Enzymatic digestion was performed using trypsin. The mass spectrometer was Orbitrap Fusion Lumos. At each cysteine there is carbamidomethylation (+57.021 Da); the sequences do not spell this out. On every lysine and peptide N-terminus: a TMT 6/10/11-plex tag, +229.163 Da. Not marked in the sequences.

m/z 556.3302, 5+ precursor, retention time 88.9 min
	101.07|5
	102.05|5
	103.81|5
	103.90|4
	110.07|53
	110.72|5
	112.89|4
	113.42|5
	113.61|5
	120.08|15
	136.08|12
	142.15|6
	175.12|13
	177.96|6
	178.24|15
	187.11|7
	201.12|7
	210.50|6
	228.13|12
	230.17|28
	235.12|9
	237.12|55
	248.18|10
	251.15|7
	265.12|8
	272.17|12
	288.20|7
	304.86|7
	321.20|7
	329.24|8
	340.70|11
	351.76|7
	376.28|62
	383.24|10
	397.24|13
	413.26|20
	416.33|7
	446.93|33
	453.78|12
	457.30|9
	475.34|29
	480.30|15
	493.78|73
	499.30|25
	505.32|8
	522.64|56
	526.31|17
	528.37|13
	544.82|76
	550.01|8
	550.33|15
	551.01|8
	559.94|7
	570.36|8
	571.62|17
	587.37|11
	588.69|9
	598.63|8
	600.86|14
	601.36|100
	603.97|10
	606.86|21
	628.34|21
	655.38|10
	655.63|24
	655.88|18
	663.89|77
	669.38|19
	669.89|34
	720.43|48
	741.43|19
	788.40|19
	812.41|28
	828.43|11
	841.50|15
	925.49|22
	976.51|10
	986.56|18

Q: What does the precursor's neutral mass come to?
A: 2776.615 Da. Working: subtract the proton mass 1.00728 from the m/z, then multiply by 5.

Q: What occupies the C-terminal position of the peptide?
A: Arginine, symbol R.

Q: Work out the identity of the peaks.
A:
- 175.12: y1 +R
- 986.56: y6
- 493.78: y6(2+)
- 550.33: y7(2+) +I
- 606.86: y8(2+) +L
- 663.89: y9(2+) +N
- 720.43: y10(2+) +I
- 526.31: y11(3+) +H
- 480.30: b5(2+)
- 544.82: b6(2+) +E
- 601.36: b7(2+) +L
- 669.89: b8(2+) +H
- 446.93: b8(3+)
- 522.64: b10(3+) +IN
- 228.13: internal-IN
- 251.15: internal-LH
- 101.07: Q immonium
- 102.05: E immonium
- 110.07: H immonium
- 230.17: tag ion

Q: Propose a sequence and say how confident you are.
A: {"LDSGKELHINLIPNKQDR": 0.99}